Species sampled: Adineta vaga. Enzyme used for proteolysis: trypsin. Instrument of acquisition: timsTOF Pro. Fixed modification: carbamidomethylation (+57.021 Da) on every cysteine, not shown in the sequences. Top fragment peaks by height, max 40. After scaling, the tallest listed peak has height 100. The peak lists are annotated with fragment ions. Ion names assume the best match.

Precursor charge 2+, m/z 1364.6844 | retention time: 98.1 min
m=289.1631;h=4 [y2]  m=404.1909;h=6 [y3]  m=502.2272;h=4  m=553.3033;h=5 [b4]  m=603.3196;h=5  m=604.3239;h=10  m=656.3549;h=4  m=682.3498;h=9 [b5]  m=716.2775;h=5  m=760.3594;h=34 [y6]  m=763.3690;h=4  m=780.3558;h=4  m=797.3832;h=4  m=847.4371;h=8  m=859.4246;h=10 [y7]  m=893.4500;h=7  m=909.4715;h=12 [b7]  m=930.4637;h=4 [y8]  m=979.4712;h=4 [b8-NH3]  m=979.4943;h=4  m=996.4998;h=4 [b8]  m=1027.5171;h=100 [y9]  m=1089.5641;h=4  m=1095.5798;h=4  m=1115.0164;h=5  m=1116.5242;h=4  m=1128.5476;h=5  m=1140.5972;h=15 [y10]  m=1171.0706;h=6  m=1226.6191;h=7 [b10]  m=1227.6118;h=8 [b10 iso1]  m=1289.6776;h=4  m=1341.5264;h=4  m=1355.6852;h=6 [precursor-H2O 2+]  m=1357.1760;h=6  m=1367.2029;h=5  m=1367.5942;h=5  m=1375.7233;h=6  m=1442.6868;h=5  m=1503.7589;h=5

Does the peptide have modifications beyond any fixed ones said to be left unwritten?
Negative.

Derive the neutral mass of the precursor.
Evaluating 2 × (m/z − 1.00728) gives 2727.354 Da.

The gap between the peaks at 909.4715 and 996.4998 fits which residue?
With a residue mass of 87.0320, serine (S) matches the gap of 87.0283.

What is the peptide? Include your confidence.
YYLLENLSMVQSFIPAVNLEDNR
Confidence: secure